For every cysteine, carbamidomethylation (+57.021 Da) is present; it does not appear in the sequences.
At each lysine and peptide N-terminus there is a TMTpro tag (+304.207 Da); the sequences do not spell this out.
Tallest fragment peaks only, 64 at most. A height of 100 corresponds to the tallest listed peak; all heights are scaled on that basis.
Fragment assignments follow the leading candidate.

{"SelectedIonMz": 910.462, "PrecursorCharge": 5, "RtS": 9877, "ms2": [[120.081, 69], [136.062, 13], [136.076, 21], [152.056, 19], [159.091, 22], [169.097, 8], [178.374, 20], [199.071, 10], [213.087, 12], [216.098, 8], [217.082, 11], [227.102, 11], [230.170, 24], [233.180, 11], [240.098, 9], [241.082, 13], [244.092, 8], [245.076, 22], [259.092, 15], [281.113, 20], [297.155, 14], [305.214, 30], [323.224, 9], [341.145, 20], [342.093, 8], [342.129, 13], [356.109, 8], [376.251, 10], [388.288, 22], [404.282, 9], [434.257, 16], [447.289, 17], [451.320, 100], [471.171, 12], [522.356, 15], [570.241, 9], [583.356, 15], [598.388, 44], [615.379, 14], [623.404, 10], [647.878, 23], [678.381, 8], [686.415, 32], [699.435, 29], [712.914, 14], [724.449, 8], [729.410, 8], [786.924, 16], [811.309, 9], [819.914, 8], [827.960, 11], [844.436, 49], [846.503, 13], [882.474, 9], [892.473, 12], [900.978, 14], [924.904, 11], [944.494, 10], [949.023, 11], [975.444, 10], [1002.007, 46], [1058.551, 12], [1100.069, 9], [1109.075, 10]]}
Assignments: {"imm F": 120.081, "imm Y": 136.076, "imm W": 159.091, "PA internal": 169.097, "SQ internal": 216.098, "DE-CO internal": 217.082, "DE internal": 245.076, "PAQ internal": 297.155, "cleaved tag": 305.214, "b(1)": 434.257, "y(1)": 451.320, "b(5)++": 583.356, "y(2)": 598.388, "b(6)++": 647.878, "y(3)": 699.435, "b(7)++": 729.410, "b(8)++": 786.924, "b(9)++": 844.436, "y(4)": 846.503, "b(10)-NH3++": 892.473, "b(10)++": 900.978, "b(11)++": 944.494, "b(12)++": 1002.007, "b(13)++": 1058.551, "b(14)-H2O++": 1100.069, "b(14)++": 1109.075}
Top candidate: EALKDEYDDLSDLTPAQQETLSDWDSQFTFK
Probability correct: 99%
Chemical formula: C184[13C]21H310N40[15N]6O69 | Calculated monoisotopic mass: 4547.2689 Da | Intensity explained: 56% | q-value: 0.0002 | Protein match: Membrane-associated progesterone receptor component 1 (Pgrmc1, O55022) | Residues: 133-163 | Organism: Mus musculus | Precursor neutral mass: 4547.274 Da

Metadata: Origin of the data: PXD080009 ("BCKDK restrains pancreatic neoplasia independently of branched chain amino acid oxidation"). The sample comes from Mus musculus. Sample conditions: material: pancreas tissue; extract: phosphopeptide enrichment (Fe-NTA). Enzyme: trypsin. Fragmentation: HCD; instrument: Orbitrap Fusion Lumos.